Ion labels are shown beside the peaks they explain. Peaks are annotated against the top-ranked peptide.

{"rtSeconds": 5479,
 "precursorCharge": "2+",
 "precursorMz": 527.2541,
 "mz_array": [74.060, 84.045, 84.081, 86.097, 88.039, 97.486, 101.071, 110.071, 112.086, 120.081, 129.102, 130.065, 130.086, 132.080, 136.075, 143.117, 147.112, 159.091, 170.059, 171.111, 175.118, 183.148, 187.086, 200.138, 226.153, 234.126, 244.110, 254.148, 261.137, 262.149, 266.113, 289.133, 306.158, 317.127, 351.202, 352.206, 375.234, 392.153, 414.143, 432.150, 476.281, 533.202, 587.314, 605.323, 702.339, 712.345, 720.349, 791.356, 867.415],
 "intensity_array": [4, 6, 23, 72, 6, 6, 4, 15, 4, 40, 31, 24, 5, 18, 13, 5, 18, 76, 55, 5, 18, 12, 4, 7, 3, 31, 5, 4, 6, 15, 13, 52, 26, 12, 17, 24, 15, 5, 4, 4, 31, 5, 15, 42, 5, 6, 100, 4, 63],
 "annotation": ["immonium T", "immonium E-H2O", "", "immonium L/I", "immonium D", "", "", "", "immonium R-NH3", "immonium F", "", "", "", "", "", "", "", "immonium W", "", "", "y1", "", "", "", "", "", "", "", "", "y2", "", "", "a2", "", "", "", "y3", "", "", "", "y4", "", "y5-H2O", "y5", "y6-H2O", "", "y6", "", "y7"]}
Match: WFDETISR [very high]
Mods: none; Molecular formula: C48H68N12O15; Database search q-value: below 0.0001; Protein's organism: Saccharomyces cerevisiae; Residues the ladder does not order: none

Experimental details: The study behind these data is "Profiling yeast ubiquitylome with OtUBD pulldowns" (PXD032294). Source organism: Saccharomyces cerevisiae. The sample: material: whole cell lysate, affinity pulldown eluate; medium: YPD; time: mid-exponential phase. The protein sample was treated with trypsin for digestion. Measurements were performed with Q Exactive as the instrument.